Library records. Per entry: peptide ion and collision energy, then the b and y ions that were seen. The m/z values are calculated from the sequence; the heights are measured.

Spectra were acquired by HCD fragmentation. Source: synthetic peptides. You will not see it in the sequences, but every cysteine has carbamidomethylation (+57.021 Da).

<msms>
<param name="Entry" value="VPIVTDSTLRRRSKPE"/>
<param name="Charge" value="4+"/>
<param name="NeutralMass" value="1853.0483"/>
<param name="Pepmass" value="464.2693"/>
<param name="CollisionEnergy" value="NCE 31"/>
<mz>148.0604 197.1284 245.1132 310.2125 410.5739 464.7754 482.5988 515.6216 553.3163 585.6672 615.3573 672.8707 723.3946 772.9288 829.4708</mz>
<ab>3 6 3 4 28 1 13 100 83 93 11 3 18 24 6</ab>
<assignment>"y1" "b2" "y2" "b3" "y10 3+" "y7 2+" "y12 3+" "y13 3+" "y14 3+" "y15 3+" "y10 2+" "y11 2+" "y12 2+" "y13 2+" "y14 2+"</assignment>
</msms>

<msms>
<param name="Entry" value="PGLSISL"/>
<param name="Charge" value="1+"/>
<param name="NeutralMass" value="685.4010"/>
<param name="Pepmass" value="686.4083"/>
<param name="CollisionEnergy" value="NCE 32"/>
<mz>155.0815 219.1339 268.1656 332.2180 355.1976 419.2500 468.2816 532.3341 555.3137</mz>
<ab>49 21 66 3 100 4 30 3 16</ab>
<assignment>"b2" "y2" "b3" "y3" "b4" "y4" "b5" "y5" "b6"</assignment>
</msms>

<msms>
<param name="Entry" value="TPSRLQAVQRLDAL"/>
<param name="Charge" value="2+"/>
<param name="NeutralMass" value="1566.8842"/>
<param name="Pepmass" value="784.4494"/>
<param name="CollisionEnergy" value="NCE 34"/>
<mz>132.1019 199.1077 203.1390 442.2408 555.3250 569.3280 587.3511 683.3835 715.4097 718.9020 733.9255 754.4206 814.4781 853.4890 885.5153 981.5476 1013.5738 1126.6578</mz>
<ab>5 5 10 10 10 15 10 100 5 5 10 15 10 10 20 10 25 20</ab>
<assignment>"y1" "b2" "y2" "b4" "b5" "b10 2+" "y5" "b6" "y6" "b13 2+" "y13 2+" "b7" "y7" "b8" "y8" "b9" "y9" "y10"</assignment>
</msms>